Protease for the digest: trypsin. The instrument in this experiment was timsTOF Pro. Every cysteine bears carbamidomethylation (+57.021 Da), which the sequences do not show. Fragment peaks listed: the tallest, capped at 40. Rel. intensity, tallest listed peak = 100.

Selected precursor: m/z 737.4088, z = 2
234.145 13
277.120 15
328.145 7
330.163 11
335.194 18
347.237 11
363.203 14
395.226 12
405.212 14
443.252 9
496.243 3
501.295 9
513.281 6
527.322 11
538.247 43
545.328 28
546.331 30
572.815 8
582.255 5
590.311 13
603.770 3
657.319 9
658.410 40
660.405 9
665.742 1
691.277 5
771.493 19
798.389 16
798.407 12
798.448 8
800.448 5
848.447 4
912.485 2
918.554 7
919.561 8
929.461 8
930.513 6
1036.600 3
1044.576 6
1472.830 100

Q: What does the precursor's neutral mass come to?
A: 1472.803 Da [(m/z − 1.00728) × 2].

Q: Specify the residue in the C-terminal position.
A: Lysine, i.e. K.

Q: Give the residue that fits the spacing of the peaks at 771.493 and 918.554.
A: They sit 147.061 apart, and that matches phenylalanine (F) (residue mass 147.068).

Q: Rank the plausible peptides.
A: EPTIDFLLPLTSK
Certainty: near certain, 99%

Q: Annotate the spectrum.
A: y2+ (234.145), b3+ (328.145), internal TID (330.163), y3+ (335.194), y5-H2O+ (527.322), b5-H2O+ (538.247), y5+ (545.328), y6+ (658.410), y7+ (771.493), b7-H2O+ (798.407), y8+ (918.554), y8+ 13C (919.561)

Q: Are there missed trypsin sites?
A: Zero missed sites.

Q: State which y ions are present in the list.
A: y2, y3, y5, y6, y7 and y8.

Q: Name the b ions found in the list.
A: b3.